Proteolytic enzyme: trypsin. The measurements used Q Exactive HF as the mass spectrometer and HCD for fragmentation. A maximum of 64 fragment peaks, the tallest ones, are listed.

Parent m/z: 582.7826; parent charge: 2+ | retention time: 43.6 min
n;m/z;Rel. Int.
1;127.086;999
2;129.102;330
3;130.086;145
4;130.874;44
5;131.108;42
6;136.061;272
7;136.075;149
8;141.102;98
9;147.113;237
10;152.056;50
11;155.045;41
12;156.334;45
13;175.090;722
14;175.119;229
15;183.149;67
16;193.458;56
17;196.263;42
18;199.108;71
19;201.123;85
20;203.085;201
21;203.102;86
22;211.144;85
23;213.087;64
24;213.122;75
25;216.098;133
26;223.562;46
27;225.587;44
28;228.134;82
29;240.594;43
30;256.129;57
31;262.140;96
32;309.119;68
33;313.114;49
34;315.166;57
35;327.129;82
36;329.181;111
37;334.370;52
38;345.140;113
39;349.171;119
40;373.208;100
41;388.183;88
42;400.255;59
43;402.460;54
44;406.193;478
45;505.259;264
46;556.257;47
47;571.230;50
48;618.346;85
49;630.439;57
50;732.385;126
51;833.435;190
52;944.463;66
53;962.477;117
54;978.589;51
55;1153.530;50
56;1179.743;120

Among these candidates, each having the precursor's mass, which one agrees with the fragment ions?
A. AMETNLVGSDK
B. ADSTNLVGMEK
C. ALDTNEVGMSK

Answer: A (AMETNLVGSDK). Matched b and y ions: 10 for A, 1 for B and 1 for C.

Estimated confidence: 99%
Fragment matches: y1-H2O 129.102 | y1-NH3 130.086 | y1 147.113 | a2 175.090 | b2 203.085 | y2 262.140 | internal-ETN-H2O 327.129 | internal-TNL 329.181 | internal-ETN 345.140 | y3 349.171 | y4-H2O 388.183 | y4 406.193 | y5 505.259 | y6 618.346 | y7 732.385 | y8 833.435 | y9-H2O 944.463 | y9 962.477